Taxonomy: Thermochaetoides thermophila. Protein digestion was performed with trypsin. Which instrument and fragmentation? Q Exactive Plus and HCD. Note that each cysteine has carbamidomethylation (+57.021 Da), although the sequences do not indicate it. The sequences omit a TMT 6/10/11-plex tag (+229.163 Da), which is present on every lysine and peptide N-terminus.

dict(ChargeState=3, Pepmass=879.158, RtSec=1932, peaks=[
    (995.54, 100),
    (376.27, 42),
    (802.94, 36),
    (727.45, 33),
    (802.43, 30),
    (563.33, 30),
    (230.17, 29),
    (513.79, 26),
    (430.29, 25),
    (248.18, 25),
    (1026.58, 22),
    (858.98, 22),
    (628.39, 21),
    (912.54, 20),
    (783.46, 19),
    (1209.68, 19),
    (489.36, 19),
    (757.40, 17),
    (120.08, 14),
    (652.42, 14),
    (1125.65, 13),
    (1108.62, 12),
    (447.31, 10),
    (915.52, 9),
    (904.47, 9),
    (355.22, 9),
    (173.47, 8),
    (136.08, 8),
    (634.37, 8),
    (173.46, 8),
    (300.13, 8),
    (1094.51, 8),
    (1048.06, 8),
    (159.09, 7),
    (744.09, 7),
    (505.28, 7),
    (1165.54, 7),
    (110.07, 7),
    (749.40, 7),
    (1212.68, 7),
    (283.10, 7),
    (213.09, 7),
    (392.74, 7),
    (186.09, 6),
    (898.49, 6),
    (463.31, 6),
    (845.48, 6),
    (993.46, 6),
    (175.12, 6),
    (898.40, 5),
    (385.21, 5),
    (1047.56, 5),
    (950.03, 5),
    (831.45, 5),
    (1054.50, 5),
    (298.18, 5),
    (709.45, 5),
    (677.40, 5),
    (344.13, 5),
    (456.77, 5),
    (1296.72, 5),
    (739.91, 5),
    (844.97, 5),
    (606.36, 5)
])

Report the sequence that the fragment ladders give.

Precursor: m/z 879.158; charge: 3+; neutral mass: 2634.452 Da.

Here is the y series, read from the C-terminus and starting from water plus a proton (19.018):
y1 376.27: +357.25 = K(+229.16)
y2 489.36: +113.09 = L/I
y3 652.42: +163.06 = Y
y4 783.46: +131.04 = M
y5 898.49: +115.03 = D
y6 995.54: +97.05 = P
y7 1108.62: +113.08 = L/I
y8 1209.68: +101.06 = T
From the final y ion to the full peptide (MH+): 1425.78 = a gap of unknown composition

We read the b series from the N-terminus, starting from a proton (1.007):
b2 430.29: +429.28 = maybe L/I + S, or T + V, after taking off the terminal +229.16; order not shown
b4 628.39: +198.10 = maybe P + T; order not shown
b5 727.45: +99.06 = V
b7 912.54: +185.09 = maybe A + N, or G + Q; order not shown
b8 1026.58: +114.04 = N
b9 1125.65: +99.07 = V
b10 1212.68: +87.03 = S

Across the two ladders, b 1212.68 to the complement of y 1209.68: 214.11 = maybe D + V; order not shown

Reading, N- to C-terminus: {429.28}{198.10}V{185.09}NVS{214.11}TLPDMYLK (unresolved stretches are given as masses). I and L are not distinguished.

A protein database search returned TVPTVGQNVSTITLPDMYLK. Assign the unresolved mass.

Gap 429.28 -> [+229.1629]-TV (429.279)
Gap 198.10 -> PT (198.100)
Gap 185.09 -> GQ (185.080)
Gap 214.11 -> TI (214.132)
Its calculated mass is 2634.471 Da, and the precursor gives 2634.452.

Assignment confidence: 99%
Peak identities: 136.08 -> imm. Y; 186.09 -> int GQ; 213.09 -> int PD; 230.17 -> tag ion; 298.18 -> int VPT; 300.13 -> int GQN; 344.13 -> int PDM; 376.27 -> y(1); 430.29 -> b(2); 489.36 -> y(2); 628.39 -> b(4); 652.42 -> y(3); 709.45 -> b(5)-H2O; 727.45 -> b(5); 783.46 -> y(4); 898.49 -> y(5); 912.54 -> b(7); 995.54 -> y(6); 1026.58 -> b(8); 1108.62 -> y(7); 1125.65 -> b(9); 1209.68 -> y(8); 1212.68 -> b(10)